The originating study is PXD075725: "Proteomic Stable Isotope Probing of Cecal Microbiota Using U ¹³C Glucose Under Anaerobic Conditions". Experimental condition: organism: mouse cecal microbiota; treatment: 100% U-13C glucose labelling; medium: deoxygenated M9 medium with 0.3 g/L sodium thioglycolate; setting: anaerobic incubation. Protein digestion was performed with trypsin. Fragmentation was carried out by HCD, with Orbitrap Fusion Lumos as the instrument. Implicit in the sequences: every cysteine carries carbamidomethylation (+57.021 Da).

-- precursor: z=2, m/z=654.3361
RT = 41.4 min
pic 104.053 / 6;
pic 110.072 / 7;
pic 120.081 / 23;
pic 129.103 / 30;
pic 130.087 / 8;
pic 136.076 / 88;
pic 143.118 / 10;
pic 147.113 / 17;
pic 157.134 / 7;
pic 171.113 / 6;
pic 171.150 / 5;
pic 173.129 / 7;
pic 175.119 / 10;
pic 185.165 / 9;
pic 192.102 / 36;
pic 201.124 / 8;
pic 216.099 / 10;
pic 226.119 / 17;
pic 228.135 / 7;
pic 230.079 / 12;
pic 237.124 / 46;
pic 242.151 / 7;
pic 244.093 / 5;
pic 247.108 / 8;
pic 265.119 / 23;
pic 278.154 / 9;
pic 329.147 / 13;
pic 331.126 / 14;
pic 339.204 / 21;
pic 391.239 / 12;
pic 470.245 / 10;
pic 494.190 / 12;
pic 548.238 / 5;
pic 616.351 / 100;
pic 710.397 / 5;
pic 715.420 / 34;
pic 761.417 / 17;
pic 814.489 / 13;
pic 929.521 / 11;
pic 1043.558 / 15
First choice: YTNDVVPQLMK
Certainty: 99%
Modified residues: none; Calculated monoisotopic mass: 1306.6591 Da; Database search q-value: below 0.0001; Precursor neutral mass: 1306.658 Da
Fragment matches: 104.053 -> Imm-M | 129.103 -> y1-H2O | 130.087 -> y1-NH3 | 136.076 -> Imm-Y | 147.113 -> y1 | 216.099 -> int. TN | 226.119 -> int. PQ | 230.079 -> int. ND | 237.124 -> a2 | 242.151 -> int. QL | 247.108 -> b2-H2O | 265.119 -> b2 | 278.154 -> y2 | 329.147 -> int. NDV | 331.126 -> int. TND | 339.204 -> int. PQL | 391.239 -> y3 | 470.245 -> int. PQLM | 494.190 -> b4 | 616.351 -> y5 | 715.420 -> y6 | 814.489 -> y7 | 929.521 -> y8 | 1043.558 -> y9